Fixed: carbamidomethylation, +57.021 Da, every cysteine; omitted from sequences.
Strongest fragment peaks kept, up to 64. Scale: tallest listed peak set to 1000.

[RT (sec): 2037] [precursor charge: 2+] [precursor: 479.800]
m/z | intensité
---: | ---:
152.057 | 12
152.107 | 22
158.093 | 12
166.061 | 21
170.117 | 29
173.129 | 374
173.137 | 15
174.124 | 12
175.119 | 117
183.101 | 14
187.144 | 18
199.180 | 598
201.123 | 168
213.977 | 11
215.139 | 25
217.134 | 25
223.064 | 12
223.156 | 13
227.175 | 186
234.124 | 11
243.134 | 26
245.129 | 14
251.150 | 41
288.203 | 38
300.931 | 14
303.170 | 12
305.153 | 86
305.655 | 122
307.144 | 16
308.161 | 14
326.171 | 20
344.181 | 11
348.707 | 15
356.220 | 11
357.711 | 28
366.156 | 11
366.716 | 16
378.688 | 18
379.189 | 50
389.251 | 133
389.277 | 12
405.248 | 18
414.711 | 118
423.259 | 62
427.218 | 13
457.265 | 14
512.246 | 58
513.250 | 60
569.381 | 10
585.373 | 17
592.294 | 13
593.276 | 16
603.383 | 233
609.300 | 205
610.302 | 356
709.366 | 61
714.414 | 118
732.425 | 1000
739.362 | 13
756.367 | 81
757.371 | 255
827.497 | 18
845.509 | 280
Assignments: 175.119 [y1 +R]; 288.203 [y2 +I]; 389.251 [y3 +T]; 603.383 [y4 +K(hib)]; 732.425 [y5 +E]; 366.716 [y5²⁺]; 845.509 [y6 +L]; 423.259 [y6²⁺]; 227.175 [b2 +LL]; 356.220 [b3 +E]; 158.093 [y1-NH3]; 585.373 [y4-H2O]; 714.414 [y5-H2O]; 357.711 [y5-H2O²⁺]; 827.497 [y6-H2O]; 199.180 [a2]; 187.144 [int. TI-CO]; 215.139 [int. TI]; 243.134 [int. LE]; 326.171 [int. EK(hib)-H2O]; 344.181 [int. EK(hib)]; 457.265 [int. LEK(hib)]
Proposed sequence: LLEK(hib)TIR - weak, 45% or LLEK(hib)TLR - weak, 45%
Precursor neutral mass: 957.585 Da

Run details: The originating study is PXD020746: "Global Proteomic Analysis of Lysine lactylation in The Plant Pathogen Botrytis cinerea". Recorded for this sample: organism: Botrytis cinerea; strain: B05.10; material: mycelium; genotype: wild type; medium: YEPD; extract: anti-lactyllysine enriched tryptic peptides. Cleavage enzyme: trypsin. The instrument was Q Exactive HF, and the fragmentation method was HCD.